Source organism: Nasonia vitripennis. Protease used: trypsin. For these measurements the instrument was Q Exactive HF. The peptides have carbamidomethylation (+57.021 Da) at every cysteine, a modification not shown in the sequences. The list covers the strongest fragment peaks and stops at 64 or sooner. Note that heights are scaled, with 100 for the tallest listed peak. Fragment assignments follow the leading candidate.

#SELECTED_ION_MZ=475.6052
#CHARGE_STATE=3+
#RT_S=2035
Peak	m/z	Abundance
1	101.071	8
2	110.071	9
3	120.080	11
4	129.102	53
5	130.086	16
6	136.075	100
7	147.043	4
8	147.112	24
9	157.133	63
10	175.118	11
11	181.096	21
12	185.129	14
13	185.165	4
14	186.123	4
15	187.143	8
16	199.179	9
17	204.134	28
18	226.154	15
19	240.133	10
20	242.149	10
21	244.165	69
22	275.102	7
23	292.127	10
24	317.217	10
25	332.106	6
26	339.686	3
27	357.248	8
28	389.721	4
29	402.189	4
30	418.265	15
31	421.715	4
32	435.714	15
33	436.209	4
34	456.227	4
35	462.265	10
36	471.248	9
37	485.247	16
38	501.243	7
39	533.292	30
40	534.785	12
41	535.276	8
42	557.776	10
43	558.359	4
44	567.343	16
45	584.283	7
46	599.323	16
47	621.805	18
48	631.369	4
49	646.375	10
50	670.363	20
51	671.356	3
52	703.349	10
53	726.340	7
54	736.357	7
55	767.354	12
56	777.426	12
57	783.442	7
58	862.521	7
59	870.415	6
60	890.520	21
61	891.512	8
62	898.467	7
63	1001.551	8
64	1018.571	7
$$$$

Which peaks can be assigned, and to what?
136.075 -> Y immonium; 244.165 -> y2; 129.102 -> y1-H2O; 147.112 -> y1; 130.086 -> y1-NH3; 485.247 -> b8²⁺; 567.343 -> y10²⁺; 226.154 -> y2-H2O; 435.714 -> b7²⁺; 534.785 -> b9²⁺; 292.127 -> b2; 110.071 -> H immonium; 357.248 -> y3; 101.071 -> Q immonium; 275.102 -> b2-NH3; 870.415 -> b7; 631.369 -> y11²⁺

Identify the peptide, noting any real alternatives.
YQLDRGHVVIPK
P(correct): 0.99
Probably co-isolated: QKFNM[+15.9949]NLDTLGK [z=3] - 204.134 -> y2; 317.217 -> y3; 418.265 -> y4; 533.292 -> y5; 646.375 -> y6